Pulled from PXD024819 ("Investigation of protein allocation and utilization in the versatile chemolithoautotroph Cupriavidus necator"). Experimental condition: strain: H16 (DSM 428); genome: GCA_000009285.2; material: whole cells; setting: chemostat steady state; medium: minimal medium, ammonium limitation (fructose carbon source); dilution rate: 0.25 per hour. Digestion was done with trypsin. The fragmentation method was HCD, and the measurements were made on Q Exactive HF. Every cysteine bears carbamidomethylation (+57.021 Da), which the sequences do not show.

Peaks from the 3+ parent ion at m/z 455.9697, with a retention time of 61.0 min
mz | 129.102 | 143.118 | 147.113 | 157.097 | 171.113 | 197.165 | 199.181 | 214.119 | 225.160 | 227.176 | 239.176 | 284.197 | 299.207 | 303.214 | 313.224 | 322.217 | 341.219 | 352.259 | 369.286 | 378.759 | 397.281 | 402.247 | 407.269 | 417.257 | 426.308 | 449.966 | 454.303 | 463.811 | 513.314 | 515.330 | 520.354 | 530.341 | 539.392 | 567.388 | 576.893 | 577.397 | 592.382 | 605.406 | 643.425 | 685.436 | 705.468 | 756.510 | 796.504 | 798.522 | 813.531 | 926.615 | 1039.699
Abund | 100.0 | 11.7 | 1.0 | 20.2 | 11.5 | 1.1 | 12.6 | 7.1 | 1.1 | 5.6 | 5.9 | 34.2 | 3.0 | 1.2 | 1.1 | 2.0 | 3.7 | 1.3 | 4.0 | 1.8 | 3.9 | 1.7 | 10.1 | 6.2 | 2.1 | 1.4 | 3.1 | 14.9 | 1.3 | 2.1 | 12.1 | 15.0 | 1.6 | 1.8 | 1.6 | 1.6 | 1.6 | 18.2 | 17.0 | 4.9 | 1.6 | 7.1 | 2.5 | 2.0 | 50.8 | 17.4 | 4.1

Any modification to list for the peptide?
No modification to report.

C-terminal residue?
Lysine, written K.

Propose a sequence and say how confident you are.
GVGLLIGLLLNRK
Est. probability: 0.99

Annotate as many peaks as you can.
y1 at 147.11 | y2 at 303.21 | y3 at 417.26 | y4 at 530.34 | y5 at 643.43 | y5^2 at 322.22 | y6 at 756.51 | y6^2 at 378.76 | y7 at 813.53 | y7^2 at 407.27 | y8 at 926.62 | y8^2 at 463.81 | y9 at 1039.70 | y9^2 at 520.35 | y10^2 at 576.89 | y11^2 at 605.41 | b2 at 157.10 | b3 at 214.12 | y4-NH3 at 513.31 | y7-NH3 at 796.50 | b7-H2O at 592.38 | b8-H2O at 705.47 | a2 at 129.10 | precursor-H2O^3 at 449.97 | int(GL-CO) at 143.12 | int(GL) at 171.11 | int(LL-CO) at 199.18 | int(LL) at 227.18 | int(GLL) at 284.20 | int(LLN) at 341.22 | int(GLLI) at 397.28 | int(LLLN) at 454.30 | y10^2 iso1 at 577.40

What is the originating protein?
Uncharacterized conserved protein (H16_A2820, Q0K7X3), residues 96 to 108; the same sequence is also encoded elsewhere (other genes: 1).

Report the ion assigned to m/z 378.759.
m/z 378.759 is labelled y6^2, which refers to the last 6 residues (LLLNRK), charge 2+.

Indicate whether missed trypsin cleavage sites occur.
1 found, after R12.

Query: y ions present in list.
y1, y2, y3, y4, y5, y6, y7, y8, y9, y10 and y11.